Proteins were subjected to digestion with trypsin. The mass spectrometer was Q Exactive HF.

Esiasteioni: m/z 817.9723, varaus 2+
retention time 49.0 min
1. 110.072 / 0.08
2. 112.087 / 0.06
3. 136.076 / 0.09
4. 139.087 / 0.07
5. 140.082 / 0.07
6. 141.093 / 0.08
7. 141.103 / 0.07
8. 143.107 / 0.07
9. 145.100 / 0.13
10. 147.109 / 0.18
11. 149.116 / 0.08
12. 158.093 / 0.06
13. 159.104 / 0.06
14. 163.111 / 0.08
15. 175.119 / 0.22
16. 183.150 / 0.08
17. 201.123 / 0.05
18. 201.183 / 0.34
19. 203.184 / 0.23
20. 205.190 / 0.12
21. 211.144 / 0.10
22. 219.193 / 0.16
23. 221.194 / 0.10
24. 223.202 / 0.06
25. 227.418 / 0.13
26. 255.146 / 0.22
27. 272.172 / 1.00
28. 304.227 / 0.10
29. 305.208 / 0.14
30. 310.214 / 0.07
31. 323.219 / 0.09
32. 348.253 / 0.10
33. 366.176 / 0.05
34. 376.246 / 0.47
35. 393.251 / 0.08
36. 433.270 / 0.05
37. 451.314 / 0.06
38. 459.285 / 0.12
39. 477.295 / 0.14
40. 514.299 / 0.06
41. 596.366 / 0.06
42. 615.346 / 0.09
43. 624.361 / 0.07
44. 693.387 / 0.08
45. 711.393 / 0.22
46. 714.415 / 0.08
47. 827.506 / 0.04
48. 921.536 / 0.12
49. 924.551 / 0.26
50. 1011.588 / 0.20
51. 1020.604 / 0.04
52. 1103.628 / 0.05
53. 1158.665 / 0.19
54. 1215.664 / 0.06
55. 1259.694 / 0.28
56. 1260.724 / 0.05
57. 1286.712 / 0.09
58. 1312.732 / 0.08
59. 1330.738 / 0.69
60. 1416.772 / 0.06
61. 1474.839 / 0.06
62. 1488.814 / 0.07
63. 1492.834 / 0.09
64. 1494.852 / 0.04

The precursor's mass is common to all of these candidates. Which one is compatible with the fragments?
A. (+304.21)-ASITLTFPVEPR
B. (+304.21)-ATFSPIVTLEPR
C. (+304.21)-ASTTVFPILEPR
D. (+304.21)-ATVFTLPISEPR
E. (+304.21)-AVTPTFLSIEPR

B.

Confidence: 99%
Assignments:
  112.087 R-NH3 immonium
  158.093 y1-NH3
  175.119 y1
  183.150 internal PI-CO
  201.123 internal VT
  211.144 internal PI
  255.146 y2-NH3
  272.172 y2
  310.214 internal PIV
  348.253 a1
  376.246 b1
  459.285 b2-H2O
  477.295 b2
  514.299 y4
  596.366 a3
  615.346 y5
  624.361 b3
  693.387 b4-H2O
  711.393 b4
  714.415 y6
  827.506 y7
  921.536 b6
  924.551 y8
  1011.588 y9
  1020.604 b7
  1103.628 b8-H2O
  1158.665 y10
  1259.694 y11